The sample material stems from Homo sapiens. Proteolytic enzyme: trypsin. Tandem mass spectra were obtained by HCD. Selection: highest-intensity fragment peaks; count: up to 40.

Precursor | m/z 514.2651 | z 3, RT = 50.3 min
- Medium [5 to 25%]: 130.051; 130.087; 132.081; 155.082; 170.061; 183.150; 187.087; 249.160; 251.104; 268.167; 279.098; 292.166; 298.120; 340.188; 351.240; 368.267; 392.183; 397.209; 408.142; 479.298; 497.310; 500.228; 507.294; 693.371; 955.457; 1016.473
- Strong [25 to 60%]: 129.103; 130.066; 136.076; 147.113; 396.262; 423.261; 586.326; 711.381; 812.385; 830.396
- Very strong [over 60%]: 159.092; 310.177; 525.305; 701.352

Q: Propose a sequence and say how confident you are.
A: KGPLEWQ(deam)DYIYK (good, 90%)

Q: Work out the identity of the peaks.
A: y(1)-H2O = 129.103; y(1)-NH3 = 130.087; Imm-Y = 136.076; y(1) = 147.113; internal GP = 155.082; Imm-W = 159.092; internal DY-CO = 251.104; internal GPL = 268.167; internal DY = 279.098; y(2)-H2O = 292.166; y(2) = 310.177; internal PLE = 340.188; a(4) = 368.267; internal DYI = 392.183; b(4) = 396.262; internal GPLE = 397.209; internal Q(deam)DY = 408.142; y(3) = 423.261; a(5) = 497.310; y(7)-NH3²⁺ = 500.228; b(5)-H2O = 507.294; b(5) = 525.305; y(4) = 586.326; b(6)-H2O = 693.371; y(5) = 701.352; b(6) = 711.381; y(6)-H2O = 812.385; y(6) = 830.396; b(8) = 955.457; y(7) = 1016.473

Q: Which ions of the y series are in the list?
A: y1, y2, y3, y4, y5, y6 and y7.

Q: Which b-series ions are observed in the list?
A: b4, b5, b6 and b8.